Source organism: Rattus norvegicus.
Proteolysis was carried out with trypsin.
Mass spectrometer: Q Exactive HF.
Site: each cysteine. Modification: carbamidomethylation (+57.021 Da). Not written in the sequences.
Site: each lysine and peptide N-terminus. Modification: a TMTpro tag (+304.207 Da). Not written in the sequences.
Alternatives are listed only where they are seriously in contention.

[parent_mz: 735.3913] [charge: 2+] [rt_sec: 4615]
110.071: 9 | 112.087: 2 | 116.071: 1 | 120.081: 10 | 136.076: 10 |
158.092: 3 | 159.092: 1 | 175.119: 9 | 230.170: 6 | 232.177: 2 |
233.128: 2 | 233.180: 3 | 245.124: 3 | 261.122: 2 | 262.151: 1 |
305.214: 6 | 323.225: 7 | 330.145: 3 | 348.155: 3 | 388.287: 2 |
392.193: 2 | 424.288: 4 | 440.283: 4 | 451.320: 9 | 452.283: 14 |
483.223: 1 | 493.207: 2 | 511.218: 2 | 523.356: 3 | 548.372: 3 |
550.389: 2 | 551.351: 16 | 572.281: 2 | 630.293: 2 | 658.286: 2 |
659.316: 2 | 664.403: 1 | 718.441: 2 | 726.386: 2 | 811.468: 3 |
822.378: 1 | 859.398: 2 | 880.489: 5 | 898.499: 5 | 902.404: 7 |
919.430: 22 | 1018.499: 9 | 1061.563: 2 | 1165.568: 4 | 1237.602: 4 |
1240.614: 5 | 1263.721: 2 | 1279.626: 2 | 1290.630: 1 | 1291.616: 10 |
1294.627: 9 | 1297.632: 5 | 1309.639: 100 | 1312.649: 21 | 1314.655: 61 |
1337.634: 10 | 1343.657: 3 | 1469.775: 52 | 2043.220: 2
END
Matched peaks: {"y1": 175.119, "y2": 262.151, "y4": 572.281, "y5": 659.316, "y6": 822.378, "y7": 919.430, "y8": 1018.499, "b1": 452.283, "b2": 551.351, "b4": 811.468, "b5": 898.499, "b6": 1061.563, "y1-NH3": 158.092, "y2-NH3": 245.124, "y3-NH3": 392.193, "y7-NH3": 902.404, "b5-H2O": 880.489, "a1": 424.288, "a2": 523.356, "p-H2O^2+": 726.386, "p": 1469.775, "internal PYS-H2O": 330.145, "internal PYS": 348.155, "internal PYSY": 511.218, "internal PYSYF": 658.286, "immonium R-NH3": 112.087, "immonium F": 120.081, "immonium Y": 136.076, "whole tag": 305.214}
Match: FVPYSYFSR (confident, 99%)
Modifications: only the fixed ones
Calculated monoisotopic mass: 1468.7675 Da
Intensity explained: 40%
Protein match: Oxysterol-binding protein (Osbp, D4A9D8)
Residues: 611-619
Species: Rattus norvegicus
Precursor neutral mass: 1468.768 Da
Stretches of unproven order: none